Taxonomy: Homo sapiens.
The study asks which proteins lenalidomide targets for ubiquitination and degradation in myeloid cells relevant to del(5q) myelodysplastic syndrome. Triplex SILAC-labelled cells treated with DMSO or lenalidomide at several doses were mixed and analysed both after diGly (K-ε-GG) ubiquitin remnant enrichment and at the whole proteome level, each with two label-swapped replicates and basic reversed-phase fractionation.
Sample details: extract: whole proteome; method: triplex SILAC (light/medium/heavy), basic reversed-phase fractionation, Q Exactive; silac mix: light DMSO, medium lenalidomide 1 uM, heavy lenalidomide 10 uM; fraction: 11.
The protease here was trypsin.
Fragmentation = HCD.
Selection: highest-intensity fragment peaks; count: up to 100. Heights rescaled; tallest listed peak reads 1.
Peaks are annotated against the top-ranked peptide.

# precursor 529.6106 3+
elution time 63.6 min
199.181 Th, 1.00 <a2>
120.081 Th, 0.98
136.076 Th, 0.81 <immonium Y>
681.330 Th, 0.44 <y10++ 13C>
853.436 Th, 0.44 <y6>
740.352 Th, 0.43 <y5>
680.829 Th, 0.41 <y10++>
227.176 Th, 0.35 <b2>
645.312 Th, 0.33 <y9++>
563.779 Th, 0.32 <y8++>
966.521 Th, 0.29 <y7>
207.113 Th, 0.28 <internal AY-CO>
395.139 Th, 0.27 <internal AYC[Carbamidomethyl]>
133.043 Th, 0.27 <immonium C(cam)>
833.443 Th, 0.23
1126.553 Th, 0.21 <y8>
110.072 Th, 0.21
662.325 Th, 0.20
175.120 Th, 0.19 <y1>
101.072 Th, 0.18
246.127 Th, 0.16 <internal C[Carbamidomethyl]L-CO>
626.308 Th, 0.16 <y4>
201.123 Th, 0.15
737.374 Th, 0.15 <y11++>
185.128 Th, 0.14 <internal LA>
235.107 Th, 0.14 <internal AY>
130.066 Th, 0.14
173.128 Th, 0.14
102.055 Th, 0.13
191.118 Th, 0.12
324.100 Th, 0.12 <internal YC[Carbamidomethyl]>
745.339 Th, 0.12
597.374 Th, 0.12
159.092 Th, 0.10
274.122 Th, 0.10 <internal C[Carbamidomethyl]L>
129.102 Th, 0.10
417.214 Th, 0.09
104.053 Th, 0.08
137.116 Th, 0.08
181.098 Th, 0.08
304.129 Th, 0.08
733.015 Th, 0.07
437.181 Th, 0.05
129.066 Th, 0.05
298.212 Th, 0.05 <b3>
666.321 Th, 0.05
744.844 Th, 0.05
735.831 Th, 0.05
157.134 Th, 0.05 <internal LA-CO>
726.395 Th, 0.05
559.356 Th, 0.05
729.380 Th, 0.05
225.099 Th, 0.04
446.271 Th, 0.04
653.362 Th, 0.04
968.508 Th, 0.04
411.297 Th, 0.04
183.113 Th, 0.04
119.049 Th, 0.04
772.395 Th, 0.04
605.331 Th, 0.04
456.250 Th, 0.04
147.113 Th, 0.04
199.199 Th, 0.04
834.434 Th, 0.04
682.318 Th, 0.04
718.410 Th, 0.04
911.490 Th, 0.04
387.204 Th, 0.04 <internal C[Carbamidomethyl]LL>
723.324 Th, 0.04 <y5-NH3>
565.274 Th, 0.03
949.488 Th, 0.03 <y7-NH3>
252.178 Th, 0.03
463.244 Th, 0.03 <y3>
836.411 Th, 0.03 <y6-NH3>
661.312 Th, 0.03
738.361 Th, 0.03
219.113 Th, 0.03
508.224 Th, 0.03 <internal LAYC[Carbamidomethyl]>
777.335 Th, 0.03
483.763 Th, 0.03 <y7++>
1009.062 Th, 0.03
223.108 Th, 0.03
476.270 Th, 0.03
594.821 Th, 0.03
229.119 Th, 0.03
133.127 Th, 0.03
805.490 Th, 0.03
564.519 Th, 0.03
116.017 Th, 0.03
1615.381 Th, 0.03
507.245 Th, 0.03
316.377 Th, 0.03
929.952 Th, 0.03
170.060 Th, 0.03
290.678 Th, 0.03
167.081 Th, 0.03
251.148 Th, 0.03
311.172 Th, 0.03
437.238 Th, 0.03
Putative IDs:
  LLAYC[Carbamidomethyl]LLNYC[Carbamidomethyl]KR	high
PTMs: carbamidomethylation on C5 and carbamidomethylation on C10; Elemental formula: C71H115N19O18S2; Theoretical neutral mass: 1585.8109 Da; Precursor mass error: -0.6 ppm; Bond coverage: 10 of 11; Taxon: Homo sapiens; Stretches of unproven order: C10-K11